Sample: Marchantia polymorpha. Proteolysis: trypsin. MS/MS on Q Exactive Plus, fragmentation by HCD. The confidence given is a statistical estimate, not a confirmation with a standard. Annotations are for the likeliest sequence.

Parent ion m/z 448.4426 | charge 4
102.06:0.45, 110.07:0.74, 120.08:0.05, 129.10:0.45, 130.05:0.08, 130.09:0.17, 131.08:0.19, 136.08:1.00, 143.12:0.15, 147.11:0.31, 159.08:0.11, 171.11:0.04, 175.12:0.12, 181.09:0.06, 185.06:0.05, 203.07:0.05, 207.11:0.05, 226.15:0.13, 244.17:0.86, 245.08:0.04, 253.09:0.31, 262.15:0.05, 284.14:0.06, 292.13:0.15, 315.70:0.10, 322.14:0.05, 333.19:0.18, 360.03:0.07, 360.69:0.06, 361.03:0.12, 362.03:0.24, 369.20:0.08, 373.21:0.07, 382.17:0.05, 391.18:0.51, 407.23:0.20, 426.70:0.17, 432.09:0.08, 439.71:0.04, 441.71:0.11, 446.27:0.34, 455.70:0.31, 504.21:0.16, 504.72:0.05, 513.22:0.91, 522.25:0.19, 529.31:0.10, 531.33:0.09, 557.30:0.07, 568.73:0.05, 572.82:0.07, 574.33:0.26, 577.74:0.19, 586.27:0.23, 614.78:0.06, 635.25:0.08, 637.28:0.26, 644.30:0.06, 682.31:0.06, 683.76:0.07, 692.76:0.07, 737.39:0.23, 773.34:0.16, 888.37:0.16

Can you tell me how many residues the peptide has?
15 amino acid residues.

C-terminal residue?
Lysine, i.e. K.

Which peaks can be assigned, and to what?
y1+ 147.11; y2+ 244.17; y3+ 407.23; y4+ 522.25; y5+ 637.28; b2+ 253.09; b5++ 284.14; b7++ 391.18; b8++ 455.70; b9++ 513.22; b10++ 577.74; b11++ 635.25; b12++ 692.76; y1-H2O+ 129.10; y1-NH3+ 130.09; y2-H2O+ 226.15; b7-H2O++ 382.17; b9-H2O++ 504.21; b10-H2O++ 568.73; b12-H2O++ 683.76; int(TG-CO) 131.08; int(TG) 159.08; int(DE) 245.08; Imm-E 102.06; Imm-H 110.07; Imm-Y 136.08

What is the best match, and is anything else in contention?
{"HDTGRVDEDEDDYPK": 0.99}

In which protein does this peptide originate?
HTH La-type RNA-binding domain-containing protein (Mp_1g04820, A0AAF6ALK2), residues 213 to 227; number of other genes with the same peptide: 1.

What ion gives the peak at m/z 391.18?
You are looking at b7++ at m/z 391.18, which corresponds to the first 7 residues (HDTGRVD), charge 2+.

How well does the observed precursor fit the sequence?
That is an error of +1.2 ppm, since the calculated m/z is 448.4421.

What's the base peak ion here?
At m/z 136.08: Imm-Y, corresponding to the immonium ion of tyrosine.